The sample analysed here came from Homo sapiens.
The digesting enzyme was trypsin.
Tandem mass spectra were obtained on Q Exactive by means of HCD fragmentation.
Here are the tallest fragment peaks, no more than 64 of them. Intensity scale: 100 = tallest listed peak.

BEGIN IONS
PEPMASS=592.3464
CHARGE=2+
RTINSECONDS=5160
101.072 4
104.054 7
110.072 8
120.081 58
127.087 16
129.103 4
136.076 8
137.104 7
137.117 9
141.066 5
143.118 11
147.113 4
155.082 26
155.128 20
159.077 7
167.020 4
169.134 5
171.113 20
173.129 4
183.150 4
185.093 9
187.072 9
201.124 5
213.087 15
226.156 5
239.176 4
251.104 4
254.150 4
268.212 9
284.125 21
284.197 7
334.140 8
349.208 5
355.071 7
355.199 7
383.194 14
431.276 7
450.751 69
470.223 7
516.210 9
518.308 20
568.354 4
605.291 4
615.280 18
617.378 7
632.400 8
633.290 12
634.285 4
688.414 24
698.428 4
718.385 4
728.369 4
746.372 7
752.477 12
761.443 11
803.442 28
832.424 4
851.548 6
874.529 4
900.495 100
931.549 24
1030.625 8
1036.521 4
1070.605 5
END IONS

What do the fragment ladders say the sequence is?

The 2+ precursor at m/z 592.3464 corresponds to a neutral mass of 1182.678 Da.

y series, C-terminal end first, starting from the mass of water plus a proton (19.018):
y1 155.128: +136.110 = K(+8.01)
y2 268.212: +113.084 = L/I
y3 431.276: +163.064 = Y
y4 518.308: +87.032 = S
y5 617.378: +99.070 = V
y6 688.414: +71.036 = A
y7 803.442: +115.028 = D
y8 900.495: +97.053 = P
y10 1070.605: +170.110 = a mass that would fit A + V, or G + L/I
Taking the last y ion from MH+ leaves 113.08 = L/I

b series, reading in from the N-terminus, initial value a proton (1.007):
b2 171.113: +170.106 = a mass that would fit A + V, or G + L/I
b3 284.197: +113.084 = L/I

From b 171.113, y 1070.605 and the neutral mass: 57.03 = G

The match is LGIPDAVSYIK[+8.0142] (calculated mass 1182.674 Da). Caveat: nothing in these steps tells L from I.

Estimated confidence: 0.99
Peaks accounted for: 136.076 (Y immonium), 137.117 (y1-18), 143.118 (a2), 155.128 (y1), 159.077 (int. DA-28), 171.113 (b2), 185.093 (int. PD-28), 187.072 (int. DA), 213.087 (int. PD), 251.104 (int. SY), 268.212 (y2), 284.125 (int. PDA), 284.197 (b3), 383.194 (int. GIPD), 431.276 (y3), 450.751 (y8^2+), 470.223 (int. PDAVS), 518.308 (y4), 617.378 (y5), 633.290 (int. PDAVSY), 688.414 (y6), 803.442 (y7), 900.495 (y8), 1070.605 (y10)